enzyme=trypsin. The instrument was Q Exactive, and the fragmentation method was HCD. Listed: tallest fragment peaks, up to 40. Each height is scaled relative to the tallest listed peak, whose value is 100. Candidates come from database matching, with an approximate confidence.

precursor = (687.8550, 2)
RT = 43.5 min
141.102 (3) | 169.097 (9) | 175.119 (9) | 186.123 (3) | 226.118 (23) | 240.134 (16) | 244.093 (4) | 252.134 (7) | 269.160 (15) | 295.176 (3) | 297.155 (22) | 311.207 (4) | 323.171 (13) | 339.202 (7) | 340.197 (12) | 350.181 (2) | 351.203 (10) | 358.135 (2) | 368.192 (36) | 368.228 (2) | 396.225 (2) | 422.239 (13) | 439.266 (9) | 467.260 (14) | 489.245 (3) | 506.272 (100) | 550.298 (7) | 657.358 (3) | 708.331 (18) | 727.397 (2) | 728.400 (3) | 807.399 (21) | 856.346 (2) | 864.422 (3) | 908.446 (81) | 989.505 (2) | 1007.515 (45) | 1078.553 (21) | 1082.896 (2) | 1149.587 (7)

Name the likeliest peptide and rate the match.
{"AGPAAVTVSDPYAR": "very high"}

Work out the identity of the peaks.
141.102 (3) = int PA-CO | 169.097 (9) = int PA | 175.119 (9) = y1 | 186.123 (3) = ? | 226.118 (23) = b3 | 240.134 (16) = int PAA | 244.093 (4) = ? | 252.134 (7) = ? | 269.160 (15) = a4 | 295.176 (3) = ? | 297.155 (22) = b4 | 311.207 (4) = ? | 323.171 (13) = ? | 339.202 (7) = int PAAV | 340.197 (12) = a5 | 350.181 (2) = b5-H2O | 351.203 (10) = ? | 358.135 (2) = ? | 368.192 (36) = b5 | 368.228 (2) = ? | 396.225 (2) = ? | 422.239 (13) = ? | 439.266 (9) = a6 | 467.260 (14) = b6 | 489.245 (3) = y4-NH3 | 506.272 (100) = y4 | 550.298 (7) = b7-H2O | 657.358 (3) = ? | 708.331 (18) = y6 | 727.397 (2) = ? | 728.400 (3) = ? | 807.399 (21) = y7 | 856.346 (2) = ? | 864.422 (3) = ? | 908.446 (81) = y8 | 989.505 (2) = y9-H2O | 1007.515 (45) = y9 | 1078.553 (21) = y10 | 1082.896 (2) = ? | 1149.587 (7) = y11

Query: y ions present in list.
y1, y4, y6, y7, y8, y9, y10 and y11.